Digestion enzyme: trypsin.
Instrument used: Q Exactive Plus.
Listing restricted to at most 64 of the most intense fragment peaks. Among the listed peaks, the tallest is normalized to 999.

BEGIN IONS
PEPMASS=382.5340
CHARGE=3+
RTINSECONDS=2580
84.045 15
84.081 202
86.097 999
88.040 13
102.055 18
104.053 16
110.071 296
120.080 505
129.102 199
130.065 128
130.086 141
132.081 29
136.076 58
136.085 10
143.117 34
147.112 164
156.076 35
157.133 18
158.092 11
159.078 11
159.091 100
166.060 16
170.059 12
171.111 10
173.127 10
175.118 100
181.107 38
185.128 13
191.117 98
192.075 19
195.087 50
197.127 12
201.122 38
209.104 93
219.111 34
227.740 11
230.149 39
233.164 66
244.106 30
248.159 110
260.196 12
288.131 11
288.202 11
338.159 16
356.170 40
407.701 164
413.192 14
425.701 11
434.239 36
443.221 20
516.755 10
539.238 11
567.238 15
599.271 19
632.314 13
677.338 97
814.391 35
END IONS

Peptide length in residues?
Residue count: 9.

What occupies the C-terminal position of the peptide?
Lysine, i.e. K.

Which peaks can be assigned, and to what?
immonium K-NH3 (84.081), immonium L/I (86.097), immonium H (110.071), immonium F (120.080), y1-H2O (129.102), y1-NH3 (130.086), y1 (147.112), immonium W (159.091), internal AH-CO (181.107), internal FA-CO (191.117), internal HG (195.087), internal AH (209.104), internal FA (219.111), y2-H2O (230.149), a2 (233.164), internal GW (244.106), y2 (248.159), internal WT (288.131), internal FAH (356.170), y6++ (407.701), internal FAHG (413.192), y3 (434.239), y7++ (443.221), y8++ (516.755), y5 (677.338), y6 (814.391)

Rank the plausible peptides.
LFAHGWWTK (prob. 0.99)